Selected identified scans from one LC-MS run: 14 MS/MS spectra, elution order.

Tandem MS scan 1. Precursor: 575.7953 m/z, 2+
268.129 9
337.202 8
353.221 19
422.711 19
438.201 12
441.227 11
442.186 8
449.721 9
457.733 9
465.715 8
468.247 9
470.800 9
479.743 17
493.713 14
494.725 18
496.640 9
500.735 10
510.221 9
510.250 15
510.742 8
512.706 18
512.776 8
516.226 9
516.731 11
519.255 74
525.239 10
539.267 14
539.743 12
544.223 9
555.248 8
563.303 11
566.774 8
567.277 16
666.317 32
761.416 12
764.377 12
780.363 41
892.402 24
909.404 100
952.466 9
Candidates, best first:
* LKENQEFSR (prob. 99%)
Calculated monoisotopic mass: 1149.5778 Da
Backbone bonds with an ion: 4 of 8
Observed mass: 1149.576 Da
Matched peaks:
mz,ion
666.317,y5
780.363,y6
909.404,y7
519.255,y8++
510.250,y8-H2O++
510.742,y8-NH3++
353.221,b3-H2O
468.247,b4-NH3
479.743,b8-H2O++
567.277,p-NH3++

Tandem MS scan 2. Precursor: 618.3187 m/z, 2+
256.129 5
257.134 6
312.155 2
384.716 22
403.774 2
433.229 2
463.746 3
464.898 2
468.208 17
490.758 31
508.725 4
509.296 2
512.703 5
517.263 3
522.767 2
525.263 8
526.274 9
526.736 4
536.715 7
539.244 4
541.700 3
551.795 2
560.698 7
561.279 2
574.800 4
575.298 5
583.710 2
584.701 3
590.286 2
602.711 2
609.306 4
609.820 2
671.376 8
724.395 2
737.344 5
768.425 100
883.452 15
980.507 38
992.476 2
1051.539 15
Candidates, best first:
* SPAPDPPTQTPK (prob. 99%)
Calculated monoisotopic mass: 1234.6194 Da
Backbone bonds with an ion: 7 of 11
Observed mass: 1234.623 Da
Matched peaks:
mz,ion
671.376,y6
768.425,y7
384.716,y7++
883.452,y8
980.507,y9
490.758,y9++
1051.539,y10
526.274,y10++
574.800,y11++
256.129,b3
468.208,b5
992.476,b10
433.229,y8-H2O++
517.263,y10-H2O++
609.306,p-H2O++
525.263,internal PPTQT
575.298,y11++ iso1

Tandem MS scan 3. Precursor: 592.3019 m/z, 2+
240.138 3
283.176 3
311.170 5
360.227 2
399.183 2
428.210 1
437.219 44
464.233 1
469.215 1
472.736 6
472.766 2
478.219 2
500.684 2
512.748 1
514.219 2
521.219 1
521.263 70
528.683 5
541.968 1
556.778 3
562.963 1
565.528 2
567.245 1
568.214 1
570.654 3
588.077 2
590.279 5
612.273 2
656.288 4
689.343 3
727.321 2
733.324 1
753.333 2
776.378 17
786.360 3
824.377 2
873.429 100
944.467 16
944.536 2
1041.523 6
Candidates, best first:
* AAPAPSVDDAAAK (prob. 99%)
Calculated monoisotopic mass: 1182.5881 Da
Backbone bonds with an ion: 8 of 12
Protein: Ribosomal L1 domain-containing protein 1 (RSL1D1, A0A0B8RSA8)
Protein positions: 315-327
Species: Sus scrofa
Observed mass: 1182.589 Da
Matched peaks:
mz,ion
360.227,y4
590.279,y6
689.343,y7
776.378,y8
873.429,y9
437.219,y9++
944.467,y10
472.736,y10++
1041.523,y11
521.263,y11++
556.778,y12++
240.138,b3
311.170,b4
824.377,b9
428.210,y9-H2O++
512.748,y11-NH3++
283.176,a4

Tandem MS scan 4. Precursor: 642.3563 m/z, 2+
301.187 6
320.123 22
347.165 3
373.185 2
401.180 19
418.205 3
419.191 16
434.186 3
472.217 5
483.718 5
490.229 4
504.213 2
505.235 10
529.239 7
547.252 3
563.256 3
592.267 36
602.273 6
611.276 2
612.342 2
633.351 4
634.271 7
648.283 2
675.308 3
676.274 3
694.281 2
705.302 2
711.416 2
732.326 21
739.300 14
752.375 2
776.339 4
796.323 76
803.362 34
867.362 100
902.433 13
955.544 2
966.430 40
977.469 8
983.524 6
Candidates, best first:
* RGDIIGVQGSPGK (prob. 90%)
Calculated monoisotopic mass: 1282.6993 Da
Backbone bonds with an ion: 4 of 12
Observed mass: 1282.698 Da
Matched peaks:
mz,ion
301.187,y3
955.544,y10
612.342,b6
711.416,b7
983.524,b10
633.351,p-H2O++

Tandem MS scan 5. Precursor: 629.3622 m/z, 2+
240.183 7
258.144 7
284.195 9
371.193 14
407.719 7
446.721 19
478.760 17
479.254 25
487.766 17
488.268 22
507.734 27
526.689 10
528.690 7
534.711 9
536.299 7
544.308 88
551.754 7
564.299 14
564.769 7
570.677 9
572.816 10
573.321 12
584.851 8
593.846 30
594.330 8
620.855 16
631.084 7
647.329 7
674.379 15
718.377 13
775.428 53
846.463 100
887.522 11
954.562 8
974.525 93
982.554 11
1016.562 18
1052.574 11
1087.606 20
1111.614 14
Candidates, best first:
* AVLQATLREEK (prob. 99%)
Calculated monoisotopic mass: 1256.7089 Da
Backbone bonds with an ion: 8 of 10
Observed mass: 1256.710 Da
Matched peaks:
mz,ion
674.379,y5
775.428,y6
846.463,y7
974.525,y8
487.766,y8++
1087.606,y9
544.308,y9++
593.846,y10++
284.195,b3
982.554,b9
1111.614,b10
258.144,y2-H2O
478.760,y8-H2O++
479.254,y8-NH3++
620.855,p-NH3++

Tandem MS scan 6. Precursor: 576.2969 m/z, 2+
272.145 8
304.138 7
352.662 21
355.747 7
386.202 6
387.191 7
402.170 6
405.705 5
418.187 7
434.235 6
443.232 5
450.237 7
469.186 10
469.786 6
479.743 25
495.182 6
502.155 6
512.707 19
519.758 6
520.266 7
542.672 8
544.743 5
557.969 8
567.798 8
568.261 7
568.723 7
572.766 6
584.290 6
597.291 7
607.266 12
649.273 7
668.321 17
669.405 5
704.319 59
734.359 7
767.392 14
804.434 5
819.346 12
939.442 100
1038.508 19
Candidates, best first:
* IVGDVAYSEAK (prob. 99%)
Calculated monoisotopic mass: 1150.5870 Da
Backbone bonds with an ion: 5 of 10
Observed mass: 1150.579 Da
Matched peaks:
mz,ion
597.291,y5
668.321,y6
767.392,y7
939.442,y9
1038.508,y10
519.758,y10++

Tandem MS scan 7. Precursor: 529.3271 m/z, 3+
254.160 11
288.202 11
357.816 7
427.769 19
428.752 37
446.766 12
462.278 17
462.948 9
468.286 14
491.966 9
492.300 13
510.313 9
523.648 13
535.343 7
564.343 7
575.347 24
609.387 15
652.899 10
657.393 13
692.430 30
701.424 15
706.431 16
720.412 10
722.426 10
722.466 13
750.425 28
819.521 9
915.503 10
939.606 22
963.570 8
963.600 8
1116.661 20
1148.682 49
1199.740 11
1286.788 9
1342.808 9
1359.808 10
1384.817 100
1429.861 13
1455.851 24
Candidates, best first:
* IAPRPASGPLRPVVR (prob. 99%)
Calculated monoisotopic mass: 1584.9576 Da
Backbone bonds with an ion: 6 of 14
Observed mass: 1584.959 Da
Matched peaks:
mz,ion
1148.682,y11
652.899,y12++
701.424,y13++
750.425,b8
1116.661,b11
706.431,b14++
609.387,y5-NH3
722.466,y6-NH3
819.521,y7-NH3
963.570,y9-NH3
1286.788,y12-H2O
1384.817,y13-NH3
1455.851,y14-NH3
722.426,a8
523.648,p-NH3+++
254.160,internal PR

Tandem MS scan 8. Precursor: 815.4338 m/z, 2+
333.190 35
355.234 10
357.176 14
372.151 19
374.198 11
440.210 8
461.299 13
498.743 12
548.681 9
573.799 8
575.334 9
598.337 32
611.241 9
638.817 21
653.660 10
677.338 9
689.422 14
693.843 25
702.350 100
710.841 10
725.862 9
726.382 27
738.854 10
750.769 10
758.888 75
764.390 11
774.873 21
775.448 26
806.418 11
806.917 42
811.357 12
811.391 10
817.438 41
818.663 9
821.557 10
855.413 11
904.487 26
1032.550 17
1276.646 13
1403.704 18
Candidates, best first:
* IIQDQQESLNKWK (prob. 99%)
Calculated monoisotopic mass: 1628.8522 Da
Backbone bonds with an ion: 8 of 12
Observed mass: 1628.853 Da
Matched peaks:
mz,ion
333.190,y2
575.334,y4
775.448,y6
904.487,y7
1032.550,y8
1403.704,y11
702.350,y11++
758.888,y12++
355.234,b3
726.382,b6
855.413,b7
693.843,y11-NH3++
806.418,p-H2O++
806.917,p-NH3++
357.176,internal IQD
372.151,internal QDQ

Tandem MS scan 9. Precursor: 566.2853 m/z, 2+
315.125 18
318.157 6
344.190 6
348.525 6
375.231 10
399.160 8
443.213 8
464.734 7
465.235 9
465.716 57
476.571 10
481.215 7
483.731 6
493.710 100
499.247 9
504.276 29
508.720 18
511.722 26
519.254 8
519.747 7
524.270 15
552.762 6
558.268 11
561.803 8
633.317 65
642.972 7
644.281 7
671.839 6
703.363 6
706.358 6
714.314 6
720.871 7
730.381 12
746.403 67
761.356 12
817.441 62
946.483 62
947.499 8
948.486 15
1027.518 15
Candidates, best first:
* NAEALEELSR (prob. 99%)
Calculated monoisotopic mass: 1130.5568 Da
Backbone bonds with an ion: 6 of 9
Observed mass: 1130.556 Da
Matched peaks:
mz,ion
375.231,y3
504.276,y4
633.317,y5
746.403,y6
817.441,y7
946.483,y8
315.125,b3
499.247,b5
464.734,y8-H2O++
465.235,y8-NH3++
443.213,internal EALE

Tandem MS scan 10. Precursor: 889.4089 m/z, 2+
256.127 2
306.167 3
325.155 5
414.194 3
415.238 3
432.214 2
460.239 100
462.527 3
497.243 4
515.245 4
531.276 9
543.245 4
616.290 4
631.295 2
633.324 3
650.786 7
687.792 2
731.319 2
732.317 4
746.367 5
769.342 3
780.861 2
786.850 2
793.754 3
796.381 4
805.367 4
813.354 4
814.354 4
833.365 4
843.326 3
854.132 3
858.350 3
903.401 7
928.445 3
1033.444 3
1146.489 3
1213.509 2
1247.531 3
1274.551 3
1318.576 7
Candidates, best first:
* ENVTATDTAENTAPGTSV (prob. 99%)
Calculated monoisotopic mass: 1776.8014 Da
Backbone bonds with an ion: 9 of 17
Observed mass: 1776.803 Da
Matched peaks:
mz,ion
306.167,y3
460.239,y5
531.276,y6
746.367,y8
515.245,b5
616.290,b6
731.319,b7
903.401,b9
1146.489,b11
1247.531,b12
1318.576,b13
814.354,b8-H2O
256.127,internal PGT

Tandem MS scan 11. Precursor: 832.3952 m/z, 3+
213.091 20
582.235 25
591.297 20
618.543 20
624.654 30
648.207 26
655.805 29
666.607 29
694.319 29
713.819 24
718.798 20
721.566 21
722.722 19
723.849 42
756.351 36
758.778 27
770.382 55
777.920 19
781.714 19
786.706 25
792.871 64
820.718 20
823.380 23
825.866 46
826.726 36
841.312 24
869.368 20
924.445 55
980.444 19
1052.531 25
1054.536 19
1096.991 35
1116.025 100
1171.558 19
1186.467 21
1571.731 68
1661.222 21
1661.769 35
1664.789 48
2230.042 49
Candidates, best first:
* HQEGEIFDTEKEKYEISEQR (prob. 90%)
Calculated monoisotopic mass: 2494.1612 Da
Backbone bonds with an ion: 8 of 19
Observed mass: 2494.164 Da
Matched peaks:
mz,ion
924.445,y7
1052.531,y8
591.297,y9++
770.382,y12++
2230.042,y18
786.706,y19+++
694.319,b6
1571.731,b13
1096.991,b18++
823.380,b7-H2O
713.819,b12-NH3++
980.444,b16-NH3++
826.726,p-NH3+++

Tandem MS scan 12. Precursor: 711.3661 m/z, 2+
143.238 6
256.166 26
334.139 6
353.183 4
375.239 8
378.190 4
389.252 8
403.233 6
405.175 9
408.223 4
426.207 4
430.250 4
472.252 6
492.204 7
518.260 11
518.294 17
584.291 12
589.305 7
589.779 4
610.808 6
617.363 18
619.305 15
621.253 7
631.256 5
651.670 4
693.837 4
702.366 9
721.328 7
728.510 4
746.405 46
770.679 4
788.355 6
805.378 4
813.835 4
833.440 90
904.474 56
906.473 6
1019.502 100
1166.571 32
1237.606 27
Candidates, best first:
* ALAFDASEVELTR (prob. 99%)
Calculated monoisotopic mass: 1420.7198 Da
Backbone bonds with an ion: 9 of 12
Observed mass: 1420.718 Da
Matched peaks:
mz,ion
389.252,y3
518.294,y4
617.363,y5
746.405,y6
833.440,y7
904.474,y8
1019.502,y9
1166.571,y10
1237.606,y11
619.305,y11++
256.166,b3
403.233,b4
518.260,b5
589.305,b6
805.378,b8
375.239,a4
702.366,p-H2O++
334.139,internal AFD
405.175,internal AFDA

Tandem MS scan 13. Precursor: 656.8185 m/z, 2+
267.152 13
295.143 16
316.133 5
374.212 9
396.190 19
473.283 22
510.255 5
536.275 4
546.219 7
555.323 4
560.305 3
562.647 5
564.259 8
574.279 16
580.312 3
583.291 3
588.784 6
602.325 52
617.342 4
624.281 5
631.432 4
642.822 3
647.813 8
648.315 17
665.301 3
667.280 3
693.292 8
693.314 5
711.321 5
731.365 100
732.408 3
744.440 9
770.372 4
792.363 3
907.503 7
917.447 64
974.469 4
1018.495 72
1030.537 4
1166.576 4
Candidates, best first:
* FFTWEEVAQR (prob. 99%)
Calculated monoisotopic mass: 1311.6248 Da
Backbone bonds with an ion: 7 of 9
Observed mass: 1311.622 Da
Matched peaks:
mz,ion
374.212,y3
473.283,y4
602.325,y5
731.365,y6
917.447,y7
1018.495,y8
583.291,y9++
295.143,b2
396.190,b3
711.321,b5
574.279,y9-H2O++
564.259,b4-H2O
267.152,a2
647.813,p-H2O++
648.315,p-NH3++
546.219,internal TWEE

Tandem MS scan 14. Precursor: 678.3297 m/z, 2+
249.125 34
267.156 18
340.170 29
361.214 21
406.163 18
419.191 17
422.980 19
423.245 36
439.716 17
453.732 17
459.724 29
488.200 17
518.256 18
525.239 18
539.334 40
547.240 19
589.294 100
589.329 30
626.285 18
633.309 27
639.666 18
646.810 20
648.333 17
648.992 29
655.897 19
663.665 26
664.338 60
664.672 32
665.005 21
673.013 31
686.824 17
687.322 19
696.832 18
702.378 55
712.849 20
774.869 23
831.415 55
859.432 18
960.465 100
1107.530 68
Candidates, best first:
* TFFEELAVEDR (prob. 99%)
Calculated monoisotopic mass: 1354.6405 Da
Backbone bonds with an ion: 7 of 10
Observed mass: 1354.645 Da
Matched peaks:
mz,ion
419.191,y3
518.256,y4
589.294,y5
702.378,y6
831.415,y7
960.465,y8
1107.530,y9
249.125,b2
525.239,b4
406.163,internal FEE

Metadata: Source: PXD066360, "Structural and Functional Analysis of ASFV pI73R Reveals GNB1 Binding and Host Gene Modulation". The sample was sourced from Sus scrofa domesticus. Experimental condition: strain: WSL (wild boar lung cell line); material: cells; genotype: overexpression of ASFV pI73R-GFP. Cleavage enzyme: trypsin. MS used: timsTOF Pro.